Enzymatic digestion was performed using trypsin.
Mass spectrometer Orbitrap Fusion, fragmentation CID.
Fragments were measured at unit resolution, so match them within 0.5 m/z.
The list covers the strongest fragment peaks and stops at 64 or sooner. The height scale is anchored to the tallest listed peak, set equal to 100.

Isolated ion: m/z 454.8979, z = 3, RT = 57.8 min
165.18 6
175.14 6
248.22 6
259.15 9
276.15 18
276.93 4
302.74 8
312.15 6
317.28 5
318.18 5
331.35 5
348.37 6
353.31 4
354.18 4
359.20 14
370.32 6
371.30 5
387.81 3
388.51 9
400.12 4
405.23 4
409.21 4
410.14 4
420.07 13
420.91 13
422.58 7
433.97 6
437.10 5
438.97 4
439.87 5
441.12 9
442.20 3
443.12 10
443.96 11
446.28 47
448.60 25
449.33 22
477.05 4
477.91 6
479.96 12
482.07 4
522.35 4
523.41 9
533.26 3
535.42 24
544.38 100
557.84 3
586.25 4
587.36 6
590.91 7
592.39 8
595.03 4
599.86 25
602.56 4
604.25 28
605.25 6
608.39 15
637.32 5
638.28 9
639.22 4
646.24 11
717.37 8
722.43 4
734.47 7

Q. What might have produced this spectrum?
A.
1. FQEAGIIYEHR (99%)

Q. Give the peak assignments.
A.
175.14  y1+ +R
312.15  y2+ +H
441.12  y3+ +E
604.25  y4+ +Y
302.74  y4++
717.37  y5+ +I
359.20  y5++
479.96  y8++ +AGI
544.38  y9++ +E
608.39  y10++ +Q
276.15  b2+ +FQ
405.23  b3+ +E
533.26  b5+ +AG
646.24  b6+ +I
535.42  y9-H2O++
442.20  y3+ 13C
605.25  y4+ 13C

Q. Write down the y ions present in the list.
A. y1, y2, y3, y4, y5, y8, y9 and y10.

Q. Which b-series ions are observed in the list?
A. b2, b3, b5 and b6.

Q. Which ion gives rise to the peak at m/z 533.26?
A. The ion at m/z 533.26 is b5+, corresponding to the first 5 residues (FQEAG), charge 1+.